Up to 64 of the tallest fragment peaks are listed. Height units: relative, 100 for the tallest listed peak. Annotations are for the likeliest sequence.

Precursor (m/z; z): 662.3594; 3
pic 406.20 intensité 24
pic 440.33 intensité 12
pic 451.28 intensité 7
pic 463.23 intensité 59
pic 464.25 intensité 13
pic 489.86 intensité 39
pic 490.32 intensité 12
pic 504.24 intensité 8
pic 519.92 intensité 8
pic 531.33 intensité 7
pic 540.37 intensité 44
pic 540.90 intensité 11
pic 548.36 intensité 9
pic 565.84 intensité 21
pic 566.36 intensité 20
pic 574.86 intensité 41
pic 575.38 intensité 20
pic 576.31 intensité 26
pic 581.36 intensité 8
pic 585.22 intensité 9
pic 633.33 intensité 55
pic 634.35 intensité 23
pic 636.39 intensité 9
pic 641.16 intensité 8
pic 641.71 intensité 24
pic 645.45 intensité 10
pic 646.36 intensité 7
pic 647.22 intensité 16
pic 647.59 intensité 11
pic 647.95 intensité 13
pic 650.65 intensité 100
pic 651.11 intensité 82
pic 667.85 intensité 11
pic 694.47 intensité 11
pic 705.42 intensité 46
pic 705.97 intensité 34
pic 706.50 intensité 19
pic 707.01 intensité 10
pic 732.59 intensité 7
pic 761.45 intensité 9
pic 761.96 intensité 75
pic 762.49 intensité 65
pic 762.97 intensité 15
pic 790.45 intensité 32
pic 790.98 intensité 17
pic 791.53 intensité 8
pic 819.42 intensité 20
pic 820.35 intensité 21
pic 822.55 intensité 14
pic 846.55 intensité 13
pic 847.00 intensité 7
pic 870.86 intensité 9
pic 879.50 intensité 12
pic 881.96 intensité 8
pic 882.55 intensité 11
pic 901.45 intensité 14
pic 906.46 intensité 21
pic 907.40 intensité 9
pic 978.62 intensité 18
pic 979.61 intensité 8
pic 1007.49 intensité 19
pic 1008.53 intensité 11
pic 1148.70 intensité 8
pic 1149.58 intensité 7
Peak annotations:
406.20,y3
440.33,a1
463.23,y4
464.25,y4 isotope
489.86,b6++
504.24,y9++
531.33,b7-H2O++
540.37,b7++
574.86,b8-H2O++
576.31,y5
581.36,b2
633.33,y6
634.35,y6 isotope
667.85,b9-H2O++
694.47,b3
705.42,b10++
761.96,b11++
790.45,b12++
819.42,y7
822.55,b4
879.50,b5
906.46,y8
907.40,y8 isotope
978.62,b6
979.61,b6 isotope
1007.49,y9
1008.53,y9 isotope
1148.70,b8-H2O
1149.58,b8-H2O isotope
Likeliest peptide: [TMTpro]-YILQGVTSWGLGC[Carbamidomethyl]AR, probability 99%
PTMs: a TMTpro tag on the N-terminus and carbamidomethylation on C13 | Molecular formula: C83[13C]7H142N22[15N]2O24S | Matched intensity: 51% | Protein match: Plasminogen (PLG, P12545) | Species: Macaca mulatta | Precursor neutral mass: 1984.056 Da | Stretches of unproven order: Y1-I2, C13-R15

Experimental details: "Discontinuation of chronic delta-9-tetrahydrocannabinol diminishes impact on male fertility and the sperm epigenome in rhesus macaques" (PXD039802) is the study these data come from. The specimen is from Macaca mulatta. Sample details: run type: fraction series; material: seminal fluid; mixed conditions: pre-THC, moderate THC, heavy THC and post-discontinuation samples plus pooled reference. Proteins were subjected to digestion with trypsin. MS used: Orbitrap Fusion. Low-resolution MS/MS; allow 0.5 m/z on fragment masses.